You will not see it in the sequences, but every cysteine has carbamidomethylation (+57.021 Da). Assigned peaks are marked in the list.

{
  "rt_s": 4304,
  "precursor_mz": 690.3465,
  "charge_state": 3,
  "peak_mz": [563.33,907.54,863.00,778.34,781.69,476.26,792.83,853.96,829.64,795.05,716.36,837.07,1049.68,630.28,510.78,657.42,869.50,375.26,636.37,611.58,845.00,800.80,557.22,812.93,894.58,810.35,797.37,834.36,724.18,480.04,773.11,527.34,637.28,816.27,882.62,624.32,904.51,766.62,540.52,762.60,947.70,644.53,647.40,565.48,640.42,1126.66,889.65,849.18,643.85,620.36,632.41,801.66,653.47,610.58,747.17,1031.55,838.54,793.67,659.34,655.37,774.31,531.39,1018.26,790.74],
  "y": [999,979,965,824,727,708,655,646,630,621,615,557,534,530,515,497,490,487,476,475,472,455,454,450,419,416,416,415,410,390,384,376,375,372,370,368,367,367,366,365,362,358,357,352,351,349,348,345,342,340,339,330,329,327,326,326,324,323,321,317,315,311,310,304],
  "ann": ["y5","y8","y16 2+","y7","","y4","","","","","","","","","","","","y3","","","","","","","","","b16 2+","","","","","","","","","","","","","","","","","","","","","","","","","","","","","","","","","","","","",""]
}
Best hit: GSSLSGSLCSLLESQSTSLR (0.99)
Modified residues: only the fixed ones
Calculated mass: 2068.0106 Da
Mass error: +3.4 ppm
Explained intensity: 19%
Bond coverage: 6 of 19
Neutral mass: 2068.018 Da
Order not fixed by the main ion series: G1-L4, S5-L12, S14-Q15, S18-R20

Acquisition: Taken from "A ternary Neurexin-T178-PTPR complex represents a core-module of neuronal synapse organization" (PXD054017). The study's record names Mus musculus and Rattus norvegicus. The protease here was trypsin. For these spectra the fragmentation method was CID. Low-resolution MS/MS; allow 0.5 m/z on fragment masses.